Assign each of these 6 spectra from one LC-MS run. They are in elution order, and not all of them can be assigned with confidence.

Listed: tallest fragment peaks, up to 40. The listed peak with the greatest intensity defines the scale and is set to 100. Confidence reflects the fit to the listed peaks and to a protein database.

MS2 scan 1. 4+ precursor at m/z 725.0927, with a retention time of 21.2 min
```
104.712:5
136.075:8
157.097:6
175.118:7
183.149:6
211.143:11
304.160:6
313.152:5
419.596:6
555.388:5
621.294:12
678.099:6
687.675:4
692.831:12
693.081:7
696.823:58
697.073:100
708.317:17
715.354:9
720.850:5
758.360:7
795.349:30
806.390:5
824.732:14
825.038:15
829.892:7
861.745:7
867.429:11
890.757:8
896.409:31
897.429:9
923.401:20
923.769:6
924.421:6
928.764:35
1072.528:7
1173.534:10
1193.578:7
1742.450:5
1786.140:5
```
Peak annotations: y1 +R (175.12); y2 +E (304.16); y5 +STE (621.29); y6 +S (708.32); y7 +S (795.35); y8 +Q (923.40); y14^2 (829.89); y19^3 (758.36); y23^3 (896.41); y24^3 +P (928.76); y24^4 (696.82); b2 +IP (211.14); b14^2 (806.39); b16-H2O^2 (897.43); b21-H2O^2 (1173.53); a2 (183.15); precursor-NH3^4 (720.85); internal PSQ (313.15); Y immonium (136.08); y24^4 M+1 (697.07)
Best match: IPSQAQEYGHKEN[Deamidated]KISYQSSSTEER
Probability correct: 45%
Other contenders: IPSQAQ[Deamidated]EYGHKENKISYQSSSTEER 20%; IPSQ[Deamidated]AQEYGHKENKISYQSSSTEER 20%
From protein: Semenogelin-2 (SEMG2, Q02383); Species: Homo sapiens; Measured neutral mass: 2896.342 Da

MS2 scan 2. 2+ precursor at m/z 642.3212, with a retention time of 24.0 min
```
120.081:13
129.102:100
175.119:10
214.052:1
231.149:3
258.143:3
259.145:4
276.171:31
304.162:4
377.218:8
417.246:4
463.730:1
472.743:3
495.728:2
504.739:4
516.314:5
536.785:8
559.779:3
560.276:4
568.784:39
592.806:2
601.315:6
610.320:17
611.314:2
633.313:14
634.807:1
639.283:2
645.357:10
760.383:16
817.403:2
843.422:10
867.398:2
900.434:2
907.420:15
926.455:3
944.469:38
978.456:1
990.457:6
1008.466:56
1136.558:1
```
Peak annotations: y1 +R (175.12); y2 +E (304.16); y3 +I (417.25); y4 +V (516.31); y5 +E (645.36); y6 +D (760.38); y7 +M[Oxidation] (907.42); y8 +T (1008.47); y8^2 (504.74); y9 +K (1136.56); y9^2 (568.78); b2 +FK (276.17); b3 +T (377.22); b5 +M[Oxidation]D (639.28); b7 +EV (867.40); y7-CH4SO (843.42); y8-CH4SO (944.47); y8-H2O (990.46); y8-H2O^2 (495.73); y9-CH4SO^2 (536.79); y9-H2O^2 (559.78); y9-NH3^2 (560.28); b2-NH3 (259.15); precursor-CH4SO^2 (610.32); precursor-H2O^2 (633.31); F immonium (120.08)
Best match: FKTM[Oxidation]DEVIER
Probability correct: 99%
Other contenders: none close
Modifications: oxidation on M4; Share of listed intensity explained: 71%; From protein: Retinal dehydrogenase 2 (ALDH1A2, O94788); Species: Homo sapiens; Measured neutral mass: 1282.628 Da

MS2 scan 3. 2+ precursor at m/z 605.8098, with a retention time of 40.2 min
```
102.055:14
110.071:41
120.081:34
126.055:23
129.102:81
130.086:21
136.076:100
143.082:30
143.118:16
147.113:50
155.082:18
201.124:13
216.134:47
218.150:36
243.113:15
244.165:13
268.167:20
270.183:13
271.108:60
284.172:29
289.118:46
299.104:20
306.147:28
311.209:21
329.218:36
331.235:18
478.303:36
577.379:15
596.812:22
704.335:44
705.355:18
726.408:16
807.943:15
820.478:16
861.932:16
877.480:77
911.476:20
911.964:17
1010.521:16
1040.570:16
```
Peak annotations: y1 +K (147.11); y2 +A (218.15); y3 +L (331.24); y4 +F (478.30); y8 (877.48); y1-H2O (129.10); y1-NH3 (130.09); y2-NH3 (201.12); a1 (143.08); a2 (306.15); E immonium (102.06); F immonium (120.08); Y immonium (136.08)
Best match: [Acetyl]-QYGNEVFLAK
Probability correct: 99%
Other contenders: none close
Modifications: acetylation on the N-terminus; Share of listed intensity explained: 45%; From protein: T-complex protein 1 subunit theta (CCT8, P50990); Species: Homo sapiens; Measured neutral mass: 1209.605 Da

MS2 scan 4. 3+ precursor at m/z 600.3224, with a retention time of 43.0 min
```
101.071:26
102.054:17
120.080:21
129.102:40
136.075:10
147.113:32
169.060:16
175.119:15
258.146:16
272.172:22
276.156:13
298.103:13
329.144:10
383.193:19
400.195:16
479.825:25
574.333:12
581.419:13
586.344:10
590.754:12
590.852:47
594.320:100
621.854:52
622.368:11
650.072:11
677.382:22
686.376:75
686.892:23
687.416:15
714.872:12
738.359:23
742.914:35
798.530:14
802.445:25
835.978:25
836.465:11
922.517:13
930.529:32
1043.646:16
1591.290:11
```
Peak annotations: y1 +K (147.11); y2 +E (276.16); y6 (687.42); y7 +D (802.45); y8 +K (930.53); y10^2 +QI (586.34); y11^2 +A (621.85); y12^2 +E (686.38); y13^2 +I (742.91); y1-H2O (129.10); y2-H2O (258.15); y12-H2O^2 (677.38); b2-NH3 (169.06); b3-NH3 (298.10); a1 (101.07); precursor-H2O^3 (594.32); internal EAQ (329.14); E immonium (102.05)
Best match: QGEIEAQIKDLGQLEK
Probability correct: 99%
Other contenders: none close
Modifications: none; Share of listed intensity explained: 59%; From protein: Dystrophin (DMD, P11532); Species: Homo sapiens; Measured neutral mass: 1797.945 Da

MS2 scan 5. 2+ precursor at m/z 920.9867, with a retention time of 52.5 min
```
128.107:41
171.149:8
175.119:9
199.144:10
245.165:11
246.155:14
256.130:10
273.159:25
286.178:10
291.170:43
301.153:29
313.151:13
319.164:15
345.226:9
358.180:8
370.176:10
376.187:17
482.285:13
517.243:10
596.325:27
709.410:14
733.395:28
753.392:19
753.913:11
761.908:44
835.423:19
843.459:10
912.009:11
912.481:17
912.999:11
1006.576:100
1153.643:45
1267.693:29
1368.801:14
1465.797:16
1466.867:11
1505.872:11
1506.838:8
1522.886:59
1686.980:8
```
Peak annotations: y1 +R (175.12); y2 +A (246.16); y3 +V (345.23); y4 +H (482.29); y5 +N (596.33); y6 +I (709.41); y9 +SPI (1006.58); y10 +F (1153.64); y11 +N (1267.69); y13 +PT (1465.80); y13^2 (733.40); y14^2 +G (761.91); b2 +[Acetyl]-LY (319.16); b3 +G (376.19); y14-NH3^2 (753.39); b2-H2O (301.15); b3-H2O (358.18); a1 (128.11); a2 (291.17); precursor-NH3^2 (912.48); internal GPT (256.13); internal PTN (313.15)
Best match: [Acetyl]-LYGPTNFSPIINHVAR
Probability correct: 99%
Other contenders: none close
Modifications: acetylation on the N-terminus; Share of listed intensity explained: 69%; From protein: Copine-3 (CPNE3, O75131); Species: Homo sapiens; Measured neutral mass: 1839.959 Da

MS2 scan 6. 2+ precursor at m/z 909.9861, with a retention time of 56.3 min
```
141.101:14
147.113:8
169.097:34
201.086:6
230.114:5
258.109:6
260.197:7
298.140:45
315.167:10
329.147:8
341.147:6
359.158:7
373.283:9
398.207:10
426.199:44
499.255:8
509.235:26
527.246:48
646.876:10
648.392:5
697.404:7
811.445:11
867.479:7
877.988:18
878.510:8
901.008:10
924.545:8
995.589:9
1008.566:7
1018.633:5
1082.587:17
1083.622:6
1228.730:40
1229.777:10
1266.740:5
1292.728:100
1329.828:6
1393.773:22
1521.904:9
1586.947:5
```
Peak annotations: y1 +K (147.11); y2 +I (260.20); y3 +L (373.28); y7 (811.45); y10 +SAL (1082.59); y12 +PL (1292.73); y13 +T (1393.77); b2 +PA (169.10); b3 +E (298.14); b4 +Q (426.20); b5 +T (527.25); y12-CH4SO (1228.73); b5-H2O (509.24); a2 (141.10); a4 (398.21); a5 (499.26); precursor-CH4SO^2 (877.99); internal AE (201.09); internal QT (230.11); internal EQ (258.11); internal AEQ (329.15); internal EQT-H2O (341.15); internal EQT (359.16)
Best match: PAEQTPLSALYM[Oxidation]GALIK
Probability correct: 99%
Other contenders: none close
Modifications: oxidation on M12; Share of listed intensity explained: 80%; From protein: Retinal dehydrogenase 2 (ALDH1A2, O94788); Species: Homo sapiens; Measured neutral mass: 1817.958 Da

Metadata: The biological source of the sample is Homo sapiens. The protease here was trypsin. The spectra were recorded with HCD fragmentation.